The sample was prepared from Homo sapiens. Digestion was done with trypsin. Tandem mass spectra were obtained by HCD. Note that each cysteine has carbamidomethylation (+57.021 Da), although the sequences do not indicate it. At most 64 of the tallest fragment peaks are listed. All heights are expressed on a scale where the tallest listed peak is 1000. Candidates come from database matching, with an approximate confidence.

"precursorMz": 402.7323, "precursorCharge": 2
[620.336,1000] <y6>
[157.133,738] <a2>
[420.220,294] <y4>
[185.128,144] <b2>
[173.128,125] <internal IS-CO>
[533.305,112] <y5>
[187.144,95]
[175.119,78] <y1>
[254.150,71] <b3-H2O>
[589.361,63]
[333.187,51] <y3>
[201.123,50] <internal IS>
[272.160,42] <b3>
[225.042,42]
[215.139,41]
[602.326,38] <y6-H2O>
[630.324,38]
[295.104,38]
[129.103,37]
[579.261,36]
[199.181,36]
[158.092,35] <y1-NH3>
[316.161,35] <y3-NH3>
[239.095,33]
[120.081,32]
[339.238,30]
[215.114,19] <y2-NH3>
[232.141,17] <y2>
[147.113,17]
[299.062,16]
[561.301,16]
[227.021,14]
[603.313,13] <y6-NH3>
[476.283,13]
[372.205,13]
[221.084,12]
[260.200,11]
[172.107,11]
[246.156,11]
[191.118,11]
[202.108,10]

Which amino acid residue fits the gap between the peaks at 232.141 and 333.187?
The gap comes to 101.046. The residue that fits is threonine (T), residue mass 101.048.

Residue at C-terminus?
R, that is, arginine.

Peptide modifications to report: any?
No, nothing to report.

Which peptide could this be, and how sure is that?
AISLSTGR - confident